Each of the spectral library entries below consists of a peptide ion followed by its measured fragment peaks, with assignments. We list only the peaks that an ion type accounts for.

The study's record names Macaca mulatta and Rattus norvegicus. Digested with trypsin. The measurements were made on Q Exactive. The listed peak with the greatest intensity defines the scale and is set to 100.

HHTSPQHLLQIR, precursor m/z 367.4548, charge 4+
110.07 (100.0%) (imm(H))
138.06 (5.3%) (b2²⁺)
158.09 (4.6%) (y1-NH3)
175.12 (15.7%) (y1)
198.12 (3.3%) (int PQ-CO)
226.12 (6.5%) (int PQ)
242.15 (3.7%) (int LQ)
247.13 (3.7%) (a2)
251.15 (3.9%) (int HL)
271.17 (4.3%) (y2-NH3)
275.12 (45.0%) (b2)
288.20 (11.4%) (y2)
376.17 (4.5%) (b3)
398.25 (4.9%) (y3-H2O)
399.23 (5.4%) (y3-NH3)
416.26 (33.8%) (y3)
529.34 (43.5%) (y4)
642.42 (28.4%) (y5)
670.30 (4.8%) (b6-H2O)
688.30 (18.7%) (b6)
779.48 (24.4%) (y6)
Assignment confidence: 99%

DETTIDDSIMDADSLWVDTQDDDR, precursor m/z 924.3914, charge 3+
217.08 (10.8%) (a2)
245.07 (23.4%) (b2)
247.07 (5.9%) (int MD)
290.14 (21.9%) (y2)
328.11 (8.1%) (b3-H2O)
346.12 (6.8%) (b3)
405.17 (14.6%) (y3)
429.16 (32.6%) (b4-H2O)
433.13 (6.2%) (int MDAD)
520.20 (10.3%) (y4)
542.24 (16.5%) (b5-H2O)
648.25 (10.2%) (y5)
749.30 (42.9%) (y6)
859.33 (7.9%) (b8-H2O)
864.33 (100.0%) (y7)
946.37 (5.7%) (y8-NH3)
963.39 (79.3%) (y8)
972.42 (11.2%) (b9-H2O)
1132.45 (7.1%) (y9-NH3)
1149.47 (69.8%) (y9)
1262.54 (11.2%) (y10)
1349.59 (9.0%) (y11)
1464.61 (8.2%) (y12)
Assignment confidence: 99%

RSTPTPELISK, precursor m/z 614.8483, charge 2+
86.10 (100.0%) (imm(L/I))
102.06 (11.8%) (imm(E))
129.10 (68.4%) (y1-H2O)
130.09 (23.0%) (y1-NH3)
147.11 (52.9%) (y1)
216.13 (13.5%) (y2-H2O)
234.14 (57.1%) (y2)
347.23 (11.3%) (y3)
385.19 (8.7%) (b7²⁺)
441.74 (6.8%) (b8²⁺)
543.29 (20.2%) (b5)
606.33 (6.9%) (precursor-NH3²⁺)
769.38 (62.4%) (b7)
854.47 (11.2%) (a8)
882.46 (55.8%) (b8)
967.55 (34.9%) (a9)
995.55 (30.3%) (b9)
1082.59 (8.7%) (b10)
Assignment confidence: 99%

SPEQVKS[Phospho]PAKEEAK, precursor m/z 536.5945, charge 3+
129.10 (100.0%) (y1-H2O)
130.09 (31.7%) (y1-NH3)
147.11 (50.4%) (y1)
157.10 (37.7%) (a2)
185.09 (29.1%) (b2)
200.14 (9.7%) (y2-H2O)
218.15 (40.8%) (y2)
296.12 (8.8%) (b3-H2O)
314.13 (12.4%) (b3)
326.18 (10.0%) (b6-H2O²⁺)
329.18 (8.2%) (y3-H2O)
355.16 (12.8%) (int PEQ)
386.71 (12.6%) (y7²⁺)
421.22 (35.7%) (y8-H3PO4²⁺)
426.23 (7.9%) (int PAKE)
442.19 (16.5%) (b4)
454.23 (12.8%) (int PEQV)
476.23 (12.1%) (y4)
541.26 (17.2%) (b5)
582.32 (10.0%) (int PEQVK)
598.83 (8.6%) (y11-H3PO4²⁺)
604.33 (14.9%) (y5)
663.36 (9.9%) (y12-H3PO4²⁺)
669.36 (11.5%) (b6)
675.37 (8.1%) (y6)
754.40 (8.5%) (y7-H2O)
772.42 (25.4%) (y7)
841.44 (16.6%) (y8-H3PO4)
Assignment confidence: 99%